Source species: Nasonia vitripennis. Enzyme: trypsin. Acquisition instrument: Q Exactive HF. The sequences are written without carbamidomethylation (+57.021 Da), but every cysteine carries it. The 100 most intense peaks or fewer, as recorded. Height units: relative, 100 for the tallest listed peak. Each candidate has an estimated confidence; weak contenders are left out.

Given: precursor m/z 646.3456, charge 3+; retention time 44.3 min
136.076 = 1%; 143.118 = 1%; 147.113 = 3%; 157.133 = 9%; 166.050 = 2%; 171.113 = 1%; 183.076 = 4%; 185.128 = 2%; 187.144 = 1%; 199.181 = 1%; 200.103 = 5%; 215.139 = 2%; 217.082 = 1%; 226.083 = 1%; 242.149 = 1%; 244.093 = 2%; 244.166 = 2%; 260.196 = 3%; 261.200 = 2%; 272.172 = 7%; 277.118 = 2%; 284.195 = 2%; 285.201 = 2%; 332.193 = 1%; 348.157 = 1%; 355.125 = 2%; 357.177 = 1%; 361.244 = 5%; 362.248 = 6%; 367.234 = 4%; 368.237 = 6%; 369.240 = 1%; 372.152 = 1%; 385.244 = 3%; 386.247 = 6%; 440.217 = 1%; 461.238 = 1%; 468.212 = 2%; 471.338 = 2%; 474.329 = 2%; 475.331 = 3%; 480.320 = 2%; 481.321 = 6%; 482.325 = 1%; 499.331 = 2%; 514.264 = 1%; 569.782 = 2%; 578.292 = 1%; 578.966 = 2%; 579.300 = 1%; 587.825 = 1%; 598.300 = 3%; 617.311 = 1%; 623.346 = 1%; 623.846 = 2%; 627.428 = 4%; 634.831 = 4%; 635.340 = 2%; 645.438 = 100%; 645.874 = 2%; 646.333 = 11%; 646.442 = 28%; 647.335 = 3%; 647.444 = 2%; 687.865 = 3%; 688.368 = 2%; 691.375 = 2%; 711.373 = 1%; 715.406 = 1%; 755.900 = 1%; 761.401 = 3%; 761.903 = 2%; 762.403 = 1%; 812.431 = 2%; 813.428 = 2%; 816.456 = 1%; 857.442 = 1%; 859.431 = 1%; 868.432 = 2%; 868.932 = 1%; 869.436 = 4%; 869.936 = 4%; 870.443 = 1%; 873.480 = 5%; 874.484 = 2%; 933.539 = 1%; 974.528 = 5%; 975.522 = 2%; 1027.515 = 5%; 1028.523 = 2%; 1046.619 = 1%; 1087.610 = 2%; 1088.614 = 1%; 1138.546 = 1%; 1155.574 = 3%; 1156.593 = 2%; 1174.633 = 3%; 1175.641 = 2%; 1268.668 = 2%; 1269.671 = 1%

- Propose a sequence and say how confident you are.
  AIQNEILQSQTLHENAK 0.90

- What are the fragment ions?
  147.113 y1 | 157.133 a2 | 185.128 b2 | 332.193 y3 | 357.177 int NEI | 372.152 int QNE | 461.238 y4 | 514.264 y9^2+ | 569.782 y10-NH3^2+ | 578.292 y10^2+ | 598.300 y5 | 634.831 y11^2+ | 691.375 y12^2+ | 711.373 y6 | 755.900 y13^2+ | 812.431 y7 | 813.428 y7 isotope | 868.432 y15-NH3^2+ | 868.932 y15-NH3^2+ isotope | 1027.515 y9 | 1028.523 y9 isotope | 1138.546 y10-NH3 | 1155.574 y10 | 1268.668 y11 | 1269.671 y11 isotope
Apparently also in the isolation window: AQSEFEASLTGTSVKEPR [z=3] - 200.103 b2 | 272.172 y2 | 715.406 y6 | 816.456 y7 | 873.480 y8 | 974.528 y9 | 1087.610 y10